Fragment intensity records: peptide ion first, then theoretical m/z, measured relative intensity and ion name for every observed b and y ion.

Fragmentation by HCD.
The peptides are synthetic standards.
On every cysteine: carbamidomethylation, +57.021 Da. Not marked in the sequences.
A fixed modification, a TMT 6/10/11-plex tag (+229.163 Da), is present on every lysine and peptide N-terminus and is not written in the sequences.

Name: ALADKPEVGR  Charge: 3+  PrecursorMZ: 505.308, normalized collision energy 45
[175.119, 999] <y1+>
[232.140, 110] <y2+>
[301.207, 529] <b1+>
[331.209, 470] <y3+>
[414.291, 340] <b2+>
[457.785, 360] <y6++>
[460.251, 70] <y4+>
[479.310, 420] <b5++>
[485.328, 210] <b3+>
[515.298, 40] <y7++>
[527.837, 30] <b6++>
[550.817, 50] <y8++>
[557.304, 400] <y5+>
[592.358, 160] <b7++>
[600.355, 719] <b4+>
[607.359, 90] <y9++>
[914.562, 60] <y6+>
[1029.589, 50] <y7+>
[1100.626, 30] <y8+>

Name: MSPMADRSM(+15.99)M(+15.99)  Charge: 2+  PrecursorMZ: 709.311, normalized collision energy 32
[166.053, 170] <y1+>
[313.089, 70] <y2+>
[336.128, 60] <y5++>
[361.211, 969] <b1+>
[400.121, 60] <y3+>
[448.243, 999] <b2+>
[509.754, 460] <b7++>
[553.270, 260] <b8++>
[556.222, 160] <y4+>
[626.788, 400] <b9++>
[676.336, 430] <b4+>
[747.373, 350] <b5+>
[862.400, 939] <b6+>
[970.379, 280] <y8+>
[1057.411, 270] <y9+>

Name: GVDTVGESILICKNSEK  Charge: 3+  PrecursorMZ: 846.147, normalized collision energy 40
[287.192, 340] <b1+>
[376.276, 390] <y1+>
[386.260, 210] <b2+>
[501.287, 999] <b3+>
[505.318, 130] <y2+>
[532.329, 40] <y5++>
[592.350, 170] <y3+>
[602.335, 400] <b4+>
[612.345, 100] <y6++>
[668.887, 70] <y7++>
[701.403, 360] <b5+>
[706.393, 190] <y4+>
[725.429, 90] <y8++>
[758.425, 170] <b6+>
[825.487, 60] <y10++>
[887.467, 260] <b7+>
[918.519, 60] <y12++>
[974.499, 310] <b8+>
[1018.577, 40] <y14++>
[1063.651, 60] <y5+>
[1087.583, 140] <b9+>
[1200.667, 140] <b10+>
[1223.682, 130] <y6+>
[1336.766, 70] <y7+>
[1449.850, 40] <y8+>

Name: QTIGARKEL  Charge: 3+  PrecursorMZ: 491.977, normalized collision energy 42
[132.102, 70] <y1+>
[358.229, 599] <b1+>
[387.755, 20] <y4++>
[423.274, 20] <y5++>
[428.764, 150] <b6++>
[451.785, 100] <y6++>
[459.276, 999] <b2+>
[508.327, 110] <y7++>
[558.851, 190] <y8++>
[572.361, 190] <b3+>
[618.402, 260] <y3+>
[629.382, 340] <b4+>
[700.419, 110] <b5+>
[856.520, 60] <b6+>
[902.562, 60] <y6+>
[1015.646, 20] <y7+>
[1116.694, 50] <y8+>

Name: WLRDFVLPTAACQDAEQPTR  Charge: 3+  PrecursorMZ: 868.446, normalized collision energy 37
[175.119, 300] <y1+>
[276.167, 40] <y2+>
[343.221, 70] <b3++>
[373.219, 539] <y3+>
[400.734, 799] <b4++>
[416.250, 130] <b1+>
[474.269, 400] <b5++>
[501.278, 539] <y4+>
[523.803, 729] <b6++>
[529.334, 70] <b2+>
[552.741, 50] <y9++>
[580.345, 989] <b7++>
[628.871, 320] <b8++>
[630.321, 180] <y5+>
[679.395, 569] <b9++>
[685.435, 50] <b3+>
[701.358, 999] <y6+>
[714.914, 470] <b10++>
[722.828, 130] <y13++>
[750.432, 360] <b11++>
[800.462, 90] <b4+>
[816.385, 390] <y7+>
[830.448, 90] <b12++>
[894.477, 50] <b13++>
[944.443, 300] <y8+>
[947.530, 110] <b5+>
[951.990, 260] <b14++>
[987.509, 50] <b15++>
[1038.002, 20] <y18++>
[1046.599, 270] <b6+>
[1052.030, 80] <b16++>
[1094.544, 30] <y19++>
[1104.474, 390] <y9+>
[1116.059, 40] <b17++>
[1159.682, 380] <b7+>
[1175.511, 340] <y10+>
[1215.110, 40] <b19++>
[1246.548, 230] <y11+>
[1347.596, 150] <y12+>
[1428.820, 20] <b10+>
[1444.649, 350] <y13+>
[1499.857, 40] <b11+>
[1557.733, 30] <y14+>

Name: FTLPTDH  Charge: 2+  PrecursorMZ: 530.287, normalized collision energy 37
[156.077, 999] <y1+>
[271.104, 340] <y2+>
[377.239, 180] <b1+>
[469.204, 160] <y4+>
[478.286, 500] <b2+>
[591.370, 719] <b3+>
[688.423, 50] <b4+>
[789.471, 100] <b5+>
[904.498, 320] <b6+>

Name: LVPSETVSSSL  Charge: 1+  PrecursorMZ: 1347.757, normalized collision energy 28
[343.254, 230] <b1+>
[442.323, 999] <b2+>
[539.375, 20] <b3+>
[626.407, 60] <b4+>
[755.450, 200] <b5+>
[856.498, 190] <b6+>
[906.441, 420] <y9+>
[955.566, 340] <b7+>
[1005.510, 110] <y10+>
[1042.598, 160] <b8+>
[1129.630, 130] <b9+>
[1216.662, 130] <b10+>

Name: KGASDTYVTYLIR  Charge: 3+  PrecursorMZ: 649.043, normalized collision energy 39
[175.119, 579] <y1+>
[288.203, 70] <y2+>
[294.218, 40] <b1++>
[322.728, 80] <b2++>
[358.247, 80] <b3++>
[401.287, 70] <y3+>
[401.763, 60] <b4++>
[459.276, 999] <b5++>
[509.800, 579] <b6++>
[564.350, 110] <y4+>
[587.428, 40] <b1+>
[591.332, 659] <b7++>
[640.866, 310] <b8++>
[644.450, 20] <b2+>
[665.398, 210] <y5+>
[691.390, 190] <b9++>
[715.487, 20] <b3+>
[764.466, 140] <y6+>
[772.922, 20] <b10++>
[886.006, 40] <b12++>
[917.546, 110] <b5+>
[927.530, 90] <y7+>
[1018.593, 60] <b6+>
[1028.578, 280] <y8+>
[1143.604, 30] <y9+>
[1181.657, 60] <b7+>
[1230.636, 50] <y10+>
[1280.725, 20] <b8+>
[1301.674, 30] <y11+>
[1358.695, 110] <y12+>
[1381.773, 10] <b9+>